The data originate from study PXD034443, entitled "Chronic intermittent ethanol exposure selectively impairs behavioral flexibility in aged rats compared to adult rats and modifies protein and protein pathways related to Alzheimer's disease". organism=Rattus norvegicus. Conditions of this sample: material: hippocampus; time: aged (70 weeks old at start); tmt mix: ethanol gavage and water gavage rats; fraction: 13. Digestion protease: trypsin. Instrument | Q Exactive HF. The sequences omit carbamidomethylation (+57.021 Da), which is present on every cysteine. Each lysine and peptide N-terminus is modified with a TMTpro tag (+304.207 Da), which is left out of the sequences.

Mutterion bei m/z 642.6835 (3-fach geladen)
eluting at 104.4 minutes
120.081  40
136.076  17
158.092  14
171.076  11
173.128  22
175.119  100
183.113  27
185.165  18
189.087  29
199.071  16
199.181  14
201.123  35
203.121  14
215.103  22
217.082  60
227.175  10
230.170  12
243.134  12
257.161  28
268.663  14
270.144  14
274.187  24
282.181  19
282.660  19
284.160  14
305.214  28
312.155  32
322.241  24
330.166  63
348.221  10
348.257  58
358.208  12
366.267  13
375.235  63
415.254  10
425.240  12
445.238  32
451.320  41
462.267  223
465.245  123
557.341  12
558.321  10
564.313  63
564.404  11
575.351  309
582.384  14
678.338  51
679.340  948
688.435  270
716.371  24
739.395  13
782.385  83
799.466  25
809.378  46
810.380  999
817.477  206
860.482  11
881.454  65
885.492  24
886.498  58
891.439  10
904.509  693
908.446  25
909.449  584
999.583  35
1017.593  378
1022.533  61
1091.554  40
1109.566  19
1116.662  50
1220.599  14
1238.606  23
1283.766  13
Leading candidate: CVDMVISELISTVR
How sure: 99%
PTMs: only the fixed ones
Chemical formula: C76[13C]7H145N19[15N]2O26S2
Monoisotopic mass: 1925.0287 Da
Precursor mass error: +0.0 ppm
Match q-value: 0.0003
Protein: Isoform 5 of Dynamin-1 (Dnm1, P21575-5)
Taxon: Rattus norvegicus
Order not fixed by the main ion series: none
Peak labels: 810.38 -> b4+; 679.34 -> b3+; 904.51 -> y8+; 909.45 -> b5+; 1017.59 -> y9+; 575.35 -> y5+; 688.44 -> y6+; 462.27 -> y4+; 817.48 -> y7+; 465.25 -> b1+; 175.12 -> y1+; 782.39 -> a4+; 881.45 -> a5+; 375.24 -> y3+; 564.31 -> b2+; 330.17 -> int(ISE); 1022.53 -> b6+; 217.08 -> int(SE); 886.50 -> y8-H2O+; 1116.66 -> y10+; 1091.55 -> b7-H2O+; 201.12 -> int(IS); 999.58 -> y9-H2O+; 312.16 -> int(ISE-H2O); 445.24 -> y4-NH3+; 189.09 -> int(ST); 257.16 -> y2-NH3+; 305.21 -> tag ion; 183.11 -> int(IS-H2O); 799.47 -> y7-H2O+; 274.19 -> y2+; 1238.61 -> b8+; 215.10 -> int(VD); 173.13 -> int(IS-CO); 1109.57 -> b7+; 199.07 -> int(SE-H2O); 158.09 -> y1-NH3+; 1220.60 -> b8-H2O+; 199.18 -> int(LI-CO); 243.13 -> int(EL); 358.21 -> y3-NH3+; 557.34 -> y5-H2O+; 171.08 -> int(ST-H2O); 415.25 -> int(LIST); 227.18 -> int(LI); 558.32 -> y5-NH3+; 891.44 -> b5-H2O+